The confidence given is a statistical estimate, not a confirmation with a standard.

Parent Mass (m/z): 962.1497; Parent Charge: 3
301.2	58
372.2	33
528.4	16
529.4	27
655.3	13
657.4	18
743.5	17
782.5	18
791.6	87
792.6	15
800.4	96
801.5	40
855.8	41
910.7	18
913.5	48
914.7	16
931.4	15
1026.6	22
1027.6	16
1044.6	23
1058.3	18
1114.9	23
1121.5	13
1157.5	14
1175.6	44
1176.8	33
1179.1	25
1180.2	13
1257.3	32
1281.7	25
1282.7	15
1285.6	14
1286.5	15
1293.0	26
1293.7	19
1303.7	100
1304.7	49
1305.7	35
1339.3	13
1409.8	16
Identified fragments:
* 301.2 = y3
* 372.2 = y4
* 528.4 = y6
* 743.5 = y9
* 800.4 = y10
* 913.5 = y11
* 1026.6 = y12
* 791.6 = y19^2+
* 855.8 = y20^2+
* 1114.9 = y24^2+
* 529.4 = b5
* 657.4 = b7
* 931.4 = b9
* 1044.6 = b10
* 1175.6 = b11
* 1303.7 = b12
* 1257.3 = b27^2+
* 1293.0 = b28^2+
* 1281.7 = y15-H2O
* 1157.5 = b11-H2O
* 1285.6 = b12-H2O
* 1286.5 = b12-NH3
* 782.5 = y19-H2O^2+ or y10-H2O
* 1179.1 = b25^2+ or y26^2+
* 801.5 = y10 iso1
* 914.7 = y11 iso1
* 1027.6 = y12 iso1
* 1176.8 = b11 iso1
* 1282.7 = y15-H2O iso1
* 1304.7 = b12 iso1
Rank 1: LSTQVGANC[+57.0215]LMQPAGGN[+0.9840]GTLLGGASGVAPGK
Confidence: medium

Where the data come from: Taxonomy: Cutibacterium granulosum DSM 20700. Digestion protease: trypsin. The peptide ions were fragmented by CID; the mass spectrometer was Orbitrap Fusion Lumos. Fragments were measured at unit resolution, so match them within 0.5 m/z.